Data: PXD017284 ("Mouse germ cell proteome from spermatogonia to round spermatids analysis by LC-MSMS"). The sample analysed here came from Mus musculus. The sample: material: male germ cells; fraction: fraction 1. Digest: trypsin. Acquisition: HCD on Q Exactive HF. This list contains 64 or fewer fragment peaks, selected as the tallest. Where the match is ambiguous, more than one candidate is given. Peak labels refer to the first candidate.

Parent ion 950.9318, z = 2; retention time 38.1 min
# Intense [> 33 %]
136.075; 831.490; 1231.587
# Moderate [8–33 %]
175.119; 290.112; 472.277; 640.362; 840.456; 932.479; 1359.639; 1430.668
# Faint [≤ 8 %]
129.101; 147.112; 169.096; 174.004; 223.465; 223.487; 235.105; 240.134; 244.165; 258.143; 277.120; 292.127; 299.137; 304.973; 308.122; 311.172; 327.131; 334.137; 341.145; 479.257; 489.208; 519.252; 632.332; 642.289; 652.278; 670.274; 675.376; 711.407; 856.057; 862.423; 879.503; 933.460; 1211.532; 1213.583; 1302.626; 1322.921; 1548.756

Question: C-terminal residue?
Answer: Arginine (R)

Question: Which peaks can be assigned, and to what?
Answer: immonium Y 136.08; int(AP) 169.10; y1 175.12; int(YA) 235.11; b3-H2O 290.11; int(YAG) 292.13; int(YY-CO) 299.14; b3 308.12; int(YY) 327.13; y4 519.25; y5 632.33; a7 642.29; b7-H2O 652.28; b7 670.27; y7 862.42; y11-H2O 1213.58; y11 1231.59; y12 1302.63; y13 1359.64; y14 1430.67

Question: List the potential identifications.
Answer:
1. GSYYAGAPSGQTELSQER: 99%

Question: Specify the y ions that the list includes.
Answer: y1, y4, y5, y7, y11, y12, y13 and y14.